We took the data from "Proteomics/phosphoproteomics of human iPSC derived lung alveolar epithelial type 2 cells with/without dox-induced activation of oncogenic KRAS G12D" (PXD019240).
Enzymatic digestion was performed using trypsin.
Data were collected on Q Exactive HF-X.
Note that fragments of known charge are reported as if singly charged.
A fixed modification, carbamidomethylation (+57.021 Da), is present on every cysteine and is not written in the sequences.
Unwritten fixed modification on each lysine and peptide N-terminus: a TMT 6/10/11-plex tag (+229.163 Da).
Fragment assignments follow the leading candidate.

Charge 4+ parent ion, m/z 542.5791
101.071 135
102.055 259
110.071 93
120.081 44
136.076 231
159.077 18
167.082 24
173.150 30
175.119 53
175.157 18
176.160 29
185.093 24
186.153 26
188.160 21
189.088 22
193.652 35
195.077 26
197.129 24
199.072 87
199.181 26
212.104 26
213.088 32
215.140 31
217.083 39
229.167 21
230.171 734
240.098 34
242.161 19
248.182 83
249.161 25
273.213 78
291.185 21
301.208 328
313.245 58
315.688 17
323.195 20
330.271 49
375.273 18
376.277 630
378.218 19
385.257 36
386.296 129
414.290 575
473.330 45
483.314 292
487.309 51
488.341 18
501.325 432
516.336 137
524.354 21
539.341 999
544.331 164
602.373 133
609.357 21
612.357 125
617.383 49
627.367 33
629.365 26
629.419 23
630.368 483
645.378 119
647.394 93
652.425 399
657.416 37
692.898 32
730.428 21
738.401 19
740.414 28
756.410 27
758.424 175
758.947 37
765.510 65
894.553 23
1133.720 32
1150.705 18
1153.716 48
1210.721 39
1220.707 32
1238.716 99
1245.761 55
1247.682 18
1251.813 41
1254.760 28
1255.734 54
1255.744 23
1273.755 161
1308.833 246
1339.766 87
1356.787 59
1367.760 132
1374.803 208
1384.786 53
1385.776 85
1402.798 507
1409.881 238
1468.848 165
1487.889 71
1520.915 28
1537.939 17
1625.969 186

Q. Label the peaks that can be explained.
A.
539.341	y2+
230.171	tag ion
376.277	y1+
414.290	b2+
1402.798	b9+
630.368	b4+
501.325	b3+
652.425	y3+
301.208	b1+
483.314	b3-H2O+
102.055	E immonium
1308.833	y7+
1409.881	y8+
136.076	Y immonium
1374.803	a9+
758.424	b5+
544.331	int GKE
1273.755	b8+
516.336	int TGK
101.071	Q immonium
602.373	a4+
386.296	a2+
612.357	b4-H2O+
645.378	int TGKE
199.072	int SE-H2O
1385.776	b9-NH3+
273.213	a1+
765.510	y4+
1245.761	a8+
1384.786	b9-H2O+
487.309	int KE
473.330	a3+
1251.813	y6+
217.083	int SE
657.416	int GKEL
692.898	b9-H2O++
1520.915	y9-NH3+
740.414	b5-H2O+
1255.744	b8-H2O+
894.553	y5+
189.088	int SE-CO
730.428	a5+
159.077	int TG
1537.939	y9+

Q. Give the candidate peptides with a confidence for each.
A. AISEQTGKELLYK 99%

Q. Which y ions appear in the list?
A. y1, y2, y3, y4, y5, y6, y7, y8 and y9.

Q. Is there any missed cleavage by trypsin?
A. 1, on the C-terminal side of K8.

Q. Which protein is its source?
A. ATP-citrate synthase (ACLY, P53396), residues 5 to 17.

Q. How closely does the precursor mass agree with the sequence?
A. The calculated m/z is 542.5790, so the error is +0.2 ppm.